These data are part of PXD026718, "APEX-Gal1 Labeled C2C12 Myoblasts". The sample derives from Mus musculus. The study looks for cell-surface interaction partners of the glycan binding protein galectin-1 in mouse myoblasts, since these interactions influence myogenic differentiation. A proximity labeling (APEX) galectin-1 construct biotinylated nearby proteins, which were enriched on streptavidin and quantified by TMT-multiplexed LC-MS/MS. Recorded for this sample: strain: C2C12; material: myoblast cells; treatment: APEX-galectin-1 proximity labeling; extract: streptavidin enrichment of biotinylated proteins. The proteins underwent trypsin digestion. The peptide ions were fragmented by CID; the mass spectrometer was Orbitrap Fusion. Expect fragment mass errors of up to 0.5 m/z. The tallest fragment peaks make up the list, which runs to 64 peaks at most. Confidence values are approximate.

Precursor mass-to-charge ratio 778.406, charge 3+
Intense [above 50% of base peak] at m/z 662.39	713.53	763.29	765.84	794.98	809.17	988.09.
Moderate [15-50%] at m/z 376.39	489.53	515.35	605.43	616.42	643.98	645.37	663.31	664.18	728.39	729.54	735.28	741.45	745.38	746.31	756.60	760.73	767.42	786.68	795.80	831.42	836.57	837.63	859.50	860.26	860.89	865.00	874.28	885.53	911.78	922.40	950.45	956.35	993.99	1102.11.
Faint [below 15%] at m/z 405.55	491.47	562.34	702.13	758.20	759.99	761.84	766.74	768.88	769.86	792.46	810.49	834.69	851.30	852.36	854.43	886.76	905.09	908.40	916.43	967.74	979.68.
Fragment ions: 376.39 -> y(1), 491.47 -> y(2), 605.43 -> y(3), 616.42 -> b(6), 645.37 -> y(4)-NH3, 662.39 -> y(4), 663.31 -> y(4) 13C, 664.18 -> b(13)^2, 713.53 -> b(14)^2, 728.39 -> b(7)-NH3, 745.38 -> b(7), 746.31 -> b(7) 13C, 763.29 -> b(15)^2, 792.46 -> y(5)-NH3, 794.98 -> y(13)^2, 809.17 -> y(5), 836.57 -> b(16)^2, 859.50 -> y(14)^2, 865.00 -> b(17)^2, 908.40 -> y(6), 979.68 -> b(19)^2
Peptide call: GMSLNLEPDNVGVVVFGNDK(+229.16)
ID confidence: very strong
Molecular formula: C99[13C]4H166N25[15N]O33S; Theoretical neutral mass: 2332.1936 Da; Protein: ATP synthase F(1) complex subunit alpha, mitochondrial (Atp5f1a, Q03265); Residues whose order the peaks leave open: G1-L6, P8-V13